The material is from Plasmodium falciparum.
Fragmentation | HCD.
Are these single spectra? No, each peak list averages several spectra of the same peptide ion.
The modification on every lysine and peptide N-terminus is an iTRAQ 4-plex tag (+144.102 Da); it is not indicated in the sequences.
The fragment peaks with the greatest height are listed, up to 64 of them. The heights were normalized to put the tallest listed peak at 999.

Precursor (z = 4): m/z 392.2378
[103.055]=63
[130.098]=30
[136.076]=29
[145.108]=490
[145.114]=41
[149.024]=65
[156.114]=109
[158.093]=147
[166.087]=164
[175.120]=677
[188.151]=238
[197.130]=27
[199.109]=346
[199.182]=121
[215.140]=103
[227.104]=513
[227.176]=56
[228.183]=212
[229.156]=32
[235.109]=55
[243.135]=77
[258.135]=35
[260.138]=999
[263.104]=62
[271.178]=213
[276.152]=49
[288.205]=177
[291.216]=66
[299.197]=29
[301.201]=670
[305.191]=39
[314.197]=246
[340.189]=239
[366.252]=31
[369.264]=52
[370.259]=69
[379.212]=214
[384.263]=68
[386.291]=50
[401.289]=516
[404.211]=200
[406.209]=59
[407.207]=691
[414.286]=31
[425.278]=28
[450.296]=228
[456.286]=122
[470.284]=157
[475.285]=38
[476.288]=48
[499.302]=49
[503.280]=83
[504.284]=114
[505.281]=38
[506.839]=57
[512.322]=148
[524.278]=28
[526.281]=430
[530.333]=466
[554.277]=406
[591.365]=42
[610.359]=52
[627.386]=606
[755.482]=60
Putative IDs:
1. DFFLKPELLR (99%)
Explained intensity: 75%
Assigned peaks:
[103.055]=63 <?>
[130.098]=30 <?>
[136.076]=29 <?>
[145.108]=490 <whole tag>
[145.114]=41 <?>
[149.024]=65 <?>
[156.114]=109 <?>
[158.093]=147 <y1-NH3>
[166.087]=164 <?>
[175.120]=677 <y1>
[188.151]=238 <?>
[197.130]=27 <?>
[199.109]=346 <int(PE-CO)>
[199.182]=121 <int(LL-CO)>
[215.140]=103 <int(EL-CO)>
[227.104]=513 <int(PE)>
[227.176]=56 <int(LL)>
[228.183]=212 <?>
[229.156]=32 <?>
[235.109]=55 <?>
[243.135]=77 <int(EL)>
[258.135]=35 <?>
[260.138]=999 <b1>
[263.104]=62 <?>
[271.178]=213 <y2-NH3>
[276.152]=49 <?>
[288.205]=177 <y2>
[291.216]=66 <?>
[299.197]=29 <?>
[301.201]=670 <?>
[305.191]=39 <y5-H2O^2>
[314.197]=246 <y5^2>
[340.189]=239 <int(PEL)>
[366.252]=31 <?>
[369.264]=52 <?>
[370.259]=69 <int(KP)>
[379.212]=214 <a2>
[384.263]=68 <y3-NH3>
[386.291]=50 <int(LK)>
[401.289]=516 <y3>
[404.211]=200 <?>
[406.209]=59 <?>
[407.207]=691 <b2>
[414.286]=31 <?>
[425.278]=28 <?>
[450.296]=228 <y6^2>
[456.286]=122 <?>
[470.284]=157 <b5^2>
[475.285]=38 <?>
[476.288]=48 <?>
[499.302]=49 <int(KPE)>
[503.280]=83 <?>
[504.284]=114 <?>
[505.281]=38 <?>
[506.839]=57 <y7^2>
[512.322]=148 <y4-H2O>
[524.278]=28 <?>
[526.281]=430 <a3>
[530.333]=466 <y4>
[554.277]=406 <b3>
[591.365]=42 <?>
[610.359]=52 <y5-NH3>
[627.386]=606 <y5>
[755.482]=60 <?>